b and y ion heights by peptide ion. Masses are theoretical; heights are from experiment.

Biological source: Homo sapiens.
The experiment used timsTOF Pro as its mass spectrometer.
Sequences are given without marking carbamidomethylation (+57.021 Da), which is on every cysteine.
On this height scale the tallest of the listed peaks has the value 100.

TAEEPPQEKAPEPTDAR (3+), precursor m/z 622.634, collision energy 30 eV
* 246.16 <30> y2
* 302.13 <4> b3
* 361.18 <46> y3
* 393.19 <38> y7^2
* 428.71 <48> y8^2
* 431.18 <47> b4
* 505.74 <33> b9^2
* 559.28 <57> y5
* 669.84 <89> y12^2
* 688.33 <33> y6
* 718.36 <100> y13^2
* 782.88 <46> y14^2
* 785.38 <26> y7
* 847.41 <27> y15^2
* 856.42 <37> y8
* 882.92 <29> y16^2
* 984.51 <19> y9
* 1113.55 <25> y10

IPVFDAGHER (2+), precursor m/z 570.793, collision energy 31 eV
* 304.16 <69> y2
* 310.21 <87> b3
* 441.22 <68> y3
* 457.28 <57> b4
* 498.24 <89> y4
* 569.28 <72> y5
* 572.31 <81> b5
* 684.31 <39> y6
* 831.37 <100> y7
* 837.43 <15> b8
* 930.44 <40> y8
* 1027.50 <28> y9

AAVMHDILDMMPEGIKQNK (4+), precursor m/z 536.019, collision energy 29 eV
* 242.15 <44> b3
* 261.16 <38> y2
* 373.19 <42> b4
* 389.21 <67> y3
* 457.26 <77> y8^2
* 510.25 <69> b5
* 517.31 <47> y4
* 625.28 <57> b6
* 630.39 <35> y5
* 687.41 <34> y6
* 702.35 <30> y12^2
* 738.36 <43> b7
* 758.90 <66> y13^2
* 816.46 <42> y7
* 851.44 <14> b8
* 884.94 <51> y15^2
* 913.51 <100> y8
* 950.46 <47> y16^2
* 966.47 <12> b9
* 1044.55 <15> y9
* 1175.59 <5> y10

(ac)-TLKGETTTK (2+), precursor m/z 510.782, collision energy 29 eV
* 248.16 <19> y2
* 349.21 <20> y3
* 385.24 <16> b3
* 450.26 <27> y4
* 579.30 <19> y5
* 636.32 <100> y6
* 672.36 <17> b6
* 764.41 <23> y7

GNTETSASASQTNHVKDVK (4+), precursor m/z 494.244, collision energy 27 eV
* 273.12 <100> b3
* 489.30 <75> y4
* 534.79 <75> y9^2
* 578.31 <75> y10^2
* 588.37 <41> y5
* 613.83 <93> y11^2
* 657.34 <8> y12^2
* 692.86 <65> y13^2
* 725.43 <59> y6
* 839.47 <39> y7
* 940.52 <36> y8

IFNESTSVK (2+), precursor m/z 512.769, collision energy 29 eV
* 261.16 <43> b2
* 333.21 <66> y3
* 375.20 <43> b3
* 521.29 <100> y5
* 650.34 <30> y6
* 764.38 <89> y7
* 878.43 <6> b8
* 911.45 <86> y8

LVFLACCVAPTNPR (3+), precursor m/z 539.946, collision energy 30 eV
* 272.17 <16> y2
* 360.23 <21> b3
* 377.71 <39> y7^2
* 386.21 <19> y3
* 473.31 <12> b4
* 487.26 <18> y4
* 544.35 <22> b5
* 584.32 <100> y5
* 655.35 <34> y6
* 703.34 <8> y12^2
* 704.38 <13> b6
* 754.42 <22> y7
* 864.41 <15> b7
* 914.45 <13> y8

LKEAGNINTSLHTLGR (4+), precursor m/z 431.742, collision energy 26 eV
* 232.14 <55> y2
* 242.19 <26> b2
* 292.17 <55> y5^2
* 345.22 <27> y3
* 348.71 <43> y6^2
* 371.23 <17> b3
* 392.23 <49> y7^2
* 442.75 <47> y8^2
* 446.27 <100> y4
* 499.29 <19> b5
* 499.77 <40> y9^2
* 556.31 <31> y10^2
* 583.33 <73> y5
* 613.33 <17> b6
* 613.34 <29> y11^2
* 677.37 <32> y13^2
* 696.42 <27> y6
* 726.41 <26> b7
* 775.42 <17> b15^2
* 783.45 <28> y7
* 884.49 <19> y8

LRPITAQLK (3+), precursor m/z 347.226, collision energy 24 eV
* 260.20 <58> y2
* 270.19 <100> b2
* 367.25 <82> b3
* 388.26 <39> y3
* 459.29 <67> y4
* 480.33 <77> b4
* 560.34 <66> y5

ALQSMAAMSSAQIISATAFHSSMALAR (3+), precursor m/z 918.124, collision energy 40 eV
* 313.19 <49> b3
* 400.22 <44> b4
* 602.30 <55> b6
* 735.38 <54> y7
* 931.48 <100> y18^2
* 975.00 <31> y19^2
* 1040.52 <63> y20^2
* 1076.04 <46> y21^2
* 1349.66 <27> y13

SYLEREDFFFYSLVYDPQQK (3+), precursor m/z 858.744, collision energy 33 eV
* 275.17 <24> y2
* 364.19 <36> b3
* 403.23 <3> y3
* 439.22 <37> y7^2
* 447.20 <25> b7^2
* 500.28 <100> y4
* 539.28 <45> y9^2
* 594.27 <35> b9^2
* 615.31 <47> y5
* 620.81 <23> y10^2
* 649.33 <20> b5
* 667.81 <34> b10^2
* 749.34 <31> b11^2
* 778.37 <66> y6
* 792.85 <29> b12^2
* 841.42 <3> y13^2
* 849.40 <24> b13^2
* 877.44 <46> y7
* 893.40 <51> b7
* 898.93 <25> y14^2
* 963.45 <30> y15^2
* 990.53 <21> y8
* 1040.47 <13> b8
* 1041.50 <19> y16^2
* 1077.56 <23> y9
* 1187.54 <15> b9
* 1334.61 <13> b10
* 1497.67 <21> b11

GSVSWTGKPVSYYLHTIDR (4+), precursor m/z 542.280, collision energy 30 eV
* 321.17 <68> y5^2
* 331.16 <39> b4
* 500.27 <83> b10^2
* 504.28 <37> y4
* 543.78 <41> b11^2
* 584.29 <81> y9^2
* 618.29 <75> b6
* 633.83 <69> y10^2
* 641.34 <32> y5
* 682.35 <100> y11^2
* 754.42 <82> y6
* 825.44 <90> y14^2
* 831.92 <42> b15^2
* 917.48 <46> y7
* 918.48 <20> y15^2
* 1363.70 <38> y11

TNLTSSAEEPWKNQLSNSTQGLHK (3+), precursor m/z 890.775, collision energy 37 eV
* 284.17 <9> y2
* 329.18 <98> b3
* 430.23 <89> b4
* 517.26 <75> b5
* 729.85 <59> b13^2
* 770.42 <49> y7
* 869.46 <67> y15^2
* 884.46 <43> y8
* 893.93 <100> b16^2
* 933.42 <53> b9
* 971.49 <77> y9